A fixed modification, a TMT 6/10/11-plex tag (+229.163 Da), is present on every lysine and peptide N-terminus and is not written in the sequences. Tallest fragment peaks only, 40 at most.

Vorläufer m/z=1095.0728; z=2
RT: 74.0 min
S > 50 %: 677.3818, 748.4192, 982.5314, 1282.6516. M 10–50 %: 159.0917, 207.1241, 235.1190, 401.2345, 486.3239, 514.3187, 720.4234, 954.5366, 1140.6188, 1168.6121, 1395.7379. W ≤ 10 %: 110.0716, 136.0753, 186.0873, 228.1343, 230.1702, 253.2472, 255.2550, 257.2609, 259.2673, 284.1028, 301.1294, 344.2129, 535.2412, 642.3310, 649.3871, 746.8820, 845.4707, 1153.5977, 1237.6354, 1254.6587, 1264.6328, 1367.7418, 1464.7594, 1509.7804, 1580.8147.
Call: NGIYAPHWNINANSLLY
ID confidence: very strong, 99%
Alternatives: none found
PTMs: only the fixed ones | Molecular formula: C99[13C]4H150N25[15N]O27 | Theoretical neutral mass: 2188.1268 Da | Error: +1.9 ppm | Neutral mass: 2188.131 Da | Specificity: one end was not made by the enzyme
Assignments: Imm-H at 110.0716, Imm-Y at 136.0753, Imm-W at 159.0917, internal NA at 186.0873, internal PH-CO at 207.1241, internal NI at 228.1343, cleaved tag at 230.1702, internal PH at 235.1190, internal WN at 301.1294, b1+ at 344.2129, b2+ at 401.2345, a3+ at 486.3239, b3+ at 514.3187, internal PHWN at 535.2412, a4+ at 649.3871, b4+ at 677.3818, a5+ at 720.4234, b11-NH3++ at 746.8820, b5+ at 748.4192, b6+ at 845.4707, a7+ at 954.5366, b7+ at 982.5314, a8+ at 1140.6188, b8+ at 1168.6121, a9+ at 1254.6587, b9-H2O+ at 1264.6328, b9+ at 1282.6516, a10+ at 1367.7418, b10+ at 1395.7379, b11+ at 1509.7804, b12+ at 1580.8147

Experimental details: Sampled organism(s): Lathyrus oleraceus subsp. oleraceus. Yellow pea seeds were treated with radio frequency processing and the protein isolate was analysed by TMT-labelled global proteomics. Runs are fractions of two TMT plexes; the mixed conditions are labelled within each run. Sample conditions: material: seed protein isolate. Cleaved with trypsin. The instrument in this experiment was Q Exactive.